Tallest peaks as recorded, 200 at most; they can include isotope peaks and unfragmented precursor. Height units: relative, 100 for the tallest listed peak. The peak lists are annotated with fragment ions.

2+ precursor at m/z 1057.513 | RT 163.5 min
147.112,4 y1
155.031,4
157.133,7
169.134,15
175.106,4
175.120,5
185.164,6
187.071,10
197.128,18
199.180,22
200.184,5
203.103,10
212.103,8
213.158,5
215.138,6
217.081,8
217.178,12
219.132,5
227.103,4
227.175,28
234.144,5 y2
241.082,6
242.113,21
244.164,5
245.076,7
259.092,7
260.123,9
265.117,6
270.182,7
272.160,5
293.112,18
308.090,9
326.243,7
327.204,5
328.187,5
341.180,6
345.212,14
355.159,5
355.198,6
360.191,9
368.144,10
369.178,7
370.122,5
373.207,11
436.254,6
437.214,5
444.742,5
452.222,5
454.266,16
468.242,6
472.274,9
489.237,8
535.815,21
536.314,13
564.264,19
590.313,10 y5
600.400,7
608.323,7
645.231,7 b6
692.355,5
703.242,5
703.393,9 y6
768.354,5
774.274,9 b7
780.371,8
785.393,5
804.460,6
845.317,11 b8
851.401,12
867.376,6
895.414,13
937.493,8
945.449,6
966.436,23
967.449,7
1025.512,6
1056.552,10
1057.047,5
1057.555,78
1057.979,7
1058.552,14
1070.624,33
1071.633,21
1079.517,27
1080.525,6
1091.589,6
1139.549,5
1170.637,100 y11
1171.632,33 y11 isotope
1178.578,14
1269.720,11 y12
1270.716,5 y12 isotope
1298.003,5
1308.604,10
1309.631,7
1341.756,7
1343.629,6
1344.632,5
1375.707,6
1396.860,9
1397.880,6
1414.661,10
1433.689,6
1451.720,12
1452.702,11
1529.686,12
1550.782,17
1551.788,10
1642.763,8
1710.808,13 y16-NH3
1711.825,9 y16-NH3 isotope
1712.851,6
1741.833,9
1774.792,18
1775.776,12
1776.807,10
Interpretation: AADEEEEAVPGDVVIENISK
Confidence: 90%
Mods: none
Calculated monoisotopic mass: 2113.0063 Da
Intensity explained: 18%
Bonds covered: 8 of 19
Observed mass: 2113.011 Da
Stretches of unproven order: A1-E6, P10-V14, E16-I18

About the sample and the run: organism=Danio rerio. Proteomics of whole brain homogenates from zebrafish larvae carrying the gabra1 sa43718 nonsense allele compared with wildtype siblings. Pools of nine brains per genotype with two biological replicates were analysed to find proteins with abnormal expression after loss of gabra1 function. Conditions of this sample: material: whole brain homogenate. Digest: trypsin. Mass spectrometer: Q Exactive.